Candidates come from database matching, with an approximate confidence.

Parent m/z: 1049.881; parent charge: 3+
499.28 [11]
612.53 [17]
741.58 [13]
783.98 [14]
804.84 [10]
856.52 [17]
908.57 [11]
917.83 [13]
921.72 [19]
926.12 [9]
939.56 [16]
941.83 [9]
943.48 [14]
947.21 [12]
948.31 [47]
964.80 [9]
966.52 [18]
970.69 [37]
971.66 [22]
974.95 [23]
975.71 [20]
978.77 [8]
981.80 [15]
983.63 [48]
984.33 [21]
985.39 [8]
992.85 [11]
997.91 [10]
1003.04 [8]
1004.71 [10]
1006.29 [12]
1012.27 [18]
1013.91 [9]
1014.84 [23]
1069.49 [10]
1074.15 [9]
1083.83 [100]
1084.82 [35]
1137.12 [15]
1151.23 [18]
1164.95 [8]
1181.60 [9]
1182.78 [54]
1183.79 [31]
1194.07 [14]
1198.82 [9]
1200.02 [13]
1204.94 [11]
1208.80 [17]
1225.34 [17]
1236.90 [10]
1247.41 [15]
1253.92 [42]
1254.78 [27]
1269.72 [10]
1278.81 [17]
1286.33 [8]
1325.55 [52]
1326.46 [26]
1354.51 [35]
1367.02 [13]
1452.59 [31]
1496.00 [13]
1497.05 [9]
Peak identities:
mz,ion
612.53,y6
741.58,y7
783.98,b16²⁺
856.52,y8
921.72,b9
948.31,b19²⁺
970.69,y9
971.66,y9+i
983.63,b20²⁺
1083.83,y10
1084.82,y10+i
1182.78,y11
1183.79,y11+i
1208.80,b12
1253.92,y12
1254.78,y12+i
1278.81,b13-NH3
1325.55,y26²⁺ or b26²⁺
1367.02,y13
1496.00,b15
1497.05,b15+i
Sequence: AKALDSHVVN(deam)GDSTVATNLAVLNDELGPVAR (65%)
Observed mass: 3146.621 Da

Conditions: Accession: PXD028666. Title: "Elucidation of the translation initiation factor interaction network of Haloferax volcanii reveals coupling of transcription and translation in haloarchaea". The origin of the sample is Haloferax volcanii. Sample conditions: material: cytoplasmic extract, nickel affinity eluate; extract: His6-tag co-affinity isolation, tryptic digest. Proteolytic enzyme: trypsin. Recorded with CID fragmentation (instrument: LTQ Orbitrap Velos). The fragment scans are low resolution (about ±0.5 m/z).